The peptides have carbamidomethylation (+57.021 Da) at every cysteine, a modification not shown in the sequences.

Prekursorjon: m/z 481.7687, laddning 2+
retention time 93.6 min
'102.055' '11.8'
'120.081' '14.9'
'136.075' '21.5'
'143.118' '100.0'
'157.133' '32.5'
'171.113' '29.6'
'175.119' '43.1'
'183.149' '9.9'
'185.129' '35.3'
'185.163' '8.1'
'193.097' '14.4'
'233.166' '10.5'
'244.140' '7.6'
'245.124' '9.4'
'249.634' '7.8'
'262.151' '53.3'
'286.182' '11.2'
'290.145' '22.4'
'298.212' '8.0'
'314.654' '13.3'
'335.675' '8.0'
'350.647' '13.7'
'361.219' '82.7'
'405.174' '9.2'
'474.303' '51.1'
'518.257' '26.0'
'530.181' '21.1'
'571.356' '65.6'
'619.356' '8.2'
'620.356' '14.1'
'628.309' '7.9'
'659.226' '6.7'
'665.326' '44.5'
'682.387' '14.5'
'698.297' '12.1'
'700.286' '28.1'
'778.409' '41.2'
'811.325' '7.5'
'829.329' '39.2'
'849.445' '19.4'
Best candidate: LALFLDDR - very high
Elemental formula: C44H71N11O13
Theoretical neutral mass: 961.5233 Da
Precursor error: -0.5 ppm
Matched intensity: 30%
Bonds covered: 7 of 7
Ion assignments:
immonium F	120.081
a2	157.133
y1	175.119
b2	185.129
y2	290.145
b3	298.212
y3	405.174
y4	518.257
y5	665.326
y6	778.409
y7	849.445

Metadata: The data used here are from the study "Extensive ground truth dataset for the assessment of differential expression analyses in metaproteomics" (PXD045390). The proteins had been digested by trypsin. MS instrument: Orbitrap Exploris 480 | fragmentation: HCD.